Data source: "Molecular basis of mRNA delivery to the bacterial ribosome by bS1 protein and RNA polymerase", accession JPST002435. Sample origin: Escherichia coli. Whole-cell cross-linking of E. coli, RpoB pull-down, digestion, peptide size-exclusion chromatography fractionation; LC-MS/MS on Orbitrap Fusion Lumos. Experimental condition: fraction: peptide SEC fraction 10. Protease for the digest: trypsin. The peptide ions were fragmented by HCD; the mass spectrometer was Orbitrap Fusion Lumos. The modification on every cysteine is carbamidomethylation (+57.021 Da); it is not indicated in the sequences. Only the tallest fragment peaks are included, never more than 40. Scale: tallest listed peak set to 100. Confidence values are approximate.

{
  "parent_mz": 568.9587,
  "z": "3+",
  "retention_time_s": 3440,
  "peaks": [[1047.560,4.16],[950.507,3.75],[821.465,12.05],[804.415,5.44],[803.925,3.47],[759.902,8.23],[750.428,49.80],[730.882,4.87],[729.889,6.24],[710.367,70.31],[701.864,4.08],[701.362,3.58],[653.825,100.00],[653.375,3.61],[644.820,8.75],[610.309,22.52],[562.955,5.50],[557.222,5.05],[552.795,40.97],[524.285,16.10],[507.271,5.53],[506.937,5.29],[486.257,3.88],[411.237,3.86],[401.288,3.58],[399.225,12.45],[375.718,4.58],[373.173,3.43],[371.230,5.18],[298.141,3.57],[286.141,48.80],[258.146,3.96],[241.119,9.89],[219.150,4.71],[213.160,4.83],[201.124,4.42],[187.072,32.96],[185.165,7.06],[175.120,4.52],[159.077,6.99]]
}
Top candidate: not identified